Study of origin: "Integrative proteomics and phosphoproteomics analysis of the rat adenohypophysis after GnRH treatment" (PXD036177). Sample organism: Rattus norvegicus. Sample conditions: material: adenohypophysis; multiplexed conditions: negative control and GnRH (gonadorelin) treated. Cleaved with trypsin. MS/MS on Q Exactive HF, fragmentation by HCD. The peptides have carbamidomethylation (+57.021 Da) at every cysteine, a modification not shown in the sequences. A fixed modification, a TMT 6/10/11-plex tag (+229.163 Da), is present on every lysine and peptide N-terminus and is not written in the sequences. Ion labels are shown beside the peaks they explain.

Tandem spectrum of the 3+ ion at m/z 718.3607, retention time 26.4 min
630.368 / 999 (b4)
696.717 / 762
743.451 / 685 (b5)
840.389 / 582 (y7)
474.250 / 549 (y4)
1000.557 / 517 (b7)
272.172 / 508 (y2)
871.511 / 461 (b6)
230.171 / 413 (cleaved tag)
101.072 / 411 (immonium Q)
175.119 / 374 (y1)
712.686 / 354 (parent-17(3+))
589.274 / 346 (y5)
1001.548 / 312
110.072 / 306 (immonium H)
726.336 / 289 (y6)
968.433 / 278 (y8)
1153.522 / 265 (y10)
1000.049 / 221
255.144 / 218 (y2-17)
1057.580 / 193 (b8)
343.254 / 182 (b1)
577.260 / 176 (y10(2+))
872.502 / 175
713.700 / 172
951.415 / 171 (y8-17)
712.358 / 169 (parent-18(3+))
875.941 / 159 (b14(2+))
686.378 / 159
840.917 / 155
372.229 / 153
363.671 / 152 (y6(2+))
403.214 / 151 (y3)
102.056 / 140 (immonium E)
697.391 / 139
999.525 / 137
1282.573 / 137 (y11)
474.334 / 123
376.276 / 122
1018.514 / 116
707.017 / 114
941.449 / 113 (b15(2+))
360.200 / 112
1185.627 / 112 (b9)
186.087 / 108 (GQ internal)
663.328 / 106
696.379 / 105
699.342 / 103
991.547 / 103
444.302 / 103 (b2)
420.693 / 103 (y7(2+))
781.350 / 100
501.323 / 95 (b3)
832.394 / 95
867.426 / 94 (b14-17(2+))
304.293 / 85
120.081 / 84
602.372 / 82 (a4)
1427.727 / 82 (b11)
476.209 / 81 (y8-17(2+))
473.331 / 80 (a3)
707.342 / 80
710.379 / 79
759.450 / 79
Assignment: LTGELQEGQQNHDAMPR
ID confidence: confident
Could also be: none close
Mods: only the fixed ones; Intensity explained: 72%; Bond coverage: 16 of 16; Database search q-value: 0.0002; Source protein: Golgi integral membrane protein 4 (Golim4, Q5BJK8); Taxon: Rattus norvegicus